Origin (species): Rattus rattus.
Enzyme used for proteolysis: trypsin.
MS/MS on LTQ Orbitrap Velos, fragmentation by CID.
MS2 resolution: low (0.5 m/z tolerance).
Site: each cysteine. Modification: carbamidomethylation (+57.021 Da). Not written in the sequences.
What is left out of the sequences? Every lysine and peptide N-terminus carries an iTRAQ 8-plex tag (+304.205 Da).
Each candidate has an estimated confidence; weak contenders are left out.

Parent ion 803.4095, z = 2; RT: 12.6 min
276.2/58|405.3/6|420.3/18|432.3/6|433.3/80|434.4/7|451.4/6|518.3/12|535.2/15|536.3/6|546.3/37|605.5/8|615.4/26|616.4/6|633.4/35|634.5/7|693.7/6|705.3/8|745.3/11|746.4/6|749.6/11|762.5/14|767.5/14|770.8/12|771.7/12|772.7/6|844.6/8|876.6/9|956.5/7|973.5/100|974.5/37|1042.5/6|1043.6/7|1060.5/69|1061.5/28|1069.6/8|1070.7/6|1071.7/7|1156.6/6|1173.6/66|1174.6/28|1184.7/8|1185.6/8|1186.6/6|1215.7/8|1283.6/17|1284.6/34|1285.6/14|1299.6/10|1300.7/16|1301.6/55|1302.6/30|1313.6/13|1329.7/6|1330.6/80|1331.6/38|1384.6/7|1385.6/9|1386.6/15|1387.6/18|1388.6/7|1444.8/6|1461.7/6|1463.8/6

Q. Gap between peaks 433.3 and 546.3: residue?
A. The residue mass of leucine or isoleucine (L/I) is 113.1, which matches the gap of 113.0.

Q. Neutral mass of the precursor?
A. That works out to 1604.804 Da: (m/z − 1.00728) × 2.

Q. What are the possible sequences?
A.
* QLSPNGGQEDTR (0.99)

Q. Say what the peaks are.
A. 973.5 y9 | 1330.6 b10 | 433.3 b1 | 1060.5 y10 | 1173.6 y11 | 276.2 y2 | 1331.6 b10 13C | 974.5 y9 13C | 546.3 b2 | 633.4 b3 | 1061.5 y10 13C | 1174.6 y11 13C | 615.4 b3-H2O | 762.5 y7 | 1313.6 b10-NH3 | 518.3 a2 | 745.3 y7-NH3 | 876.6 y8 | 705.3 y6 | 1069.6 b8-NH3 | 605.5 a3 | 1215.7 b9 | 844.6 b5 | 634.5 b3 13C | 956.5 y9-NH3 | 1043.6 y10-NH3 | 434.4 b1 13C | 405.3 a1 | 1042.5 y10-H2O | 1156.6 y11-NH3 | 1070.7 b8-NH3 13C | 746.4 y7-NH3 13C

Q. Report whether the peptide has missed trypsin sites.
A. Missed sites: 0.